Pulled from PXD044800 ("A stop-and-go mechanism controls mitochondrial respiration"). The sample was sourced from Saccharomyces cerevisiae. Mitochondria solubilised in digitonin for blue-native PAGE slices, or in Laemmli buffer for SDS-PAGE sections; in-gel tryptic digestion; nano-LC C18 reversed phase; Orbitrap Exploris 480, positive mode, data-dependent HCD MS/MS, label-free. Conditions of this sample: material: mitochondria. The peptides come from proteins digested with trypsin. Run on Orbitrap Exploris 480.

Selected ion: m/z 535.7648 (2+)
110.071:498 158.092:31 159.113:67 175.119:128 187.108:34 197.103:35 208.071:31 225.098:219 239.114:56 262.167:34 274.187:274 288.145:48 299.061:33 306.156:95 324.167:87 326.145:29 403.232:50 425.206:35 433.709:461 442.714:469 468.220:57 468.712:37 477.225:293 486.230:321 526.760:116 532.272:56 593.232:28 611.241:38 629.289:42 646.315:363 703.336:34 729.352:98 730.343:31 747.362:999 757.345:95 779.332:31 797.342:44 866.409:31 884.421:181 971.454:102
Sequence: VSHTNEEVR
P(correct): 0.99
Also possible: none in contention
Chemical formula: C43H71N15O17; Error: -0.2 ppm; Share of listed intensity explained: 91%; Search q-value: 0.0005; Order not shown by the fragments: none
Interpreted peaks: imm(H) (110.071), y1-NH3 (158.092), a2 (159.113), y1 (175.119), b2 (187.108), int SH-CO (197.103), int SH (225.098), int HT (239.114), y2 (274.187), b3-H2O (306.156), b3 (324.167), int SHT (326.145), y3 (403.232), y7-H2O^2 (433.709), y7^2 (442.714), y8-H2O^2 (477.225), y8^2 (486.230), prec-H2O^2 (526.760), y4 (532.272), y5-NH3 (629.289), y5 (646.315), y6-H2O (729.352), y6 (747.362), b7-H2O (779.332), b7 (797.342), y7-H2O (866.409), y7 (884.421), y8 (971.454)